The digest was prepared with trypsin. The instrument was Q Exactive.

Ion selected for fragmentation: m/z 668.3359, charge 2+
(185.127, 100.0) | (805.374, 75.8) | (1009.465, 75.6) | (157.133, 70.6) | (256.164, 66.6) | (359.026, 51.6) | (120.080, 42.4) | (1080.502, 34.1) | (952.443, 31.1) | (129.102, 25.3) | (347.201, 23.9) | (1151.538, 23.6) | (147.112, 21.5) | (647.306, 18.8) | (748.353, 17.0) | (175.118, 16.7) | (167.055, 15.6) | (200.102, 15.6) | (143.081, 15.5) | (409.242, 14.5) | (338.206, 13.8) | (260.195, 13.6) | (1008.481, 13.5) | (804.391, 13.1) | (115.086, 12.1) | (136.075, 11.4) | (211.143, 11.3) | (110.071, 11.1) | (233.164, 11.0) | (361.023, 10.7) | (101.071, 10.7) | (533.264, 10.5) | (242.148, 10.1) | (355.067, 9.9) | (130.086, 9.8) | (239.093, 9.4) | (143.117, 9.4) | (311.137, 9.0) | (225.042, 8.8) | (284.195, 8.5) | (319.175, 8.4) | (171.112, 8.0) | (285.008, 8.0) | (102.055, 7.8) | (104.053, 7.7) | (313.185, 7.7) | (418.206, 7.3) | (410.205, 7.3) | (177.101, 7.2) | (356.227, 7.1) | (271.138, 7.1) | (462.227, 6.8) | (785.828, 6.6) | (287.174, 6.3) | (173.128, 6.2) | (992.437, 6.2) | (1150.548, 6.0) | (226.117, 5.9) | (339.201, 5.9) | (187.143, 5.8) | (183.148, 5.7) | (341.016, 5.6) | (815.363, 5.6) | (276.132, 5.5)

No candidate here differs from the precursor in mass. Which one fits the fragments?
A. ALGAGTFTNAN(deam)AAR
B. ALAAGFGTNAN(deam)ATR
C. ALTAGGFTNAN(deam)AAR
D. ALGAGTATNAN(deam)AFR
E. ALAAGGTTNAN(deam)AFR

Candidate B: ALAAGFGTNAN(deam)ATR.

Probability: 99%
Ions assigned: y1 +R = 175.118; y3 +AT = 347.201; y4 +N(deam) = 462.227; y5 +A = 533.264; y6 +N = 647.306; y7 +T = 748.353; y8 +G = 805.374; y9 +F = 952.443; y10 +G = 1009.465; y11 +A = 1080.502; y12 +A = 1151.538; b2 +AL = 185.127; b3 +A = 256.164; y10-NH3 = 992.437; a2 = 157.133; internal-AA-CO = 115.086; internal-AA = 143.081; internal-AAG = 200.102; internal-AGF = 276.132; internal-LAAG = 313.185; F immonium = 120.080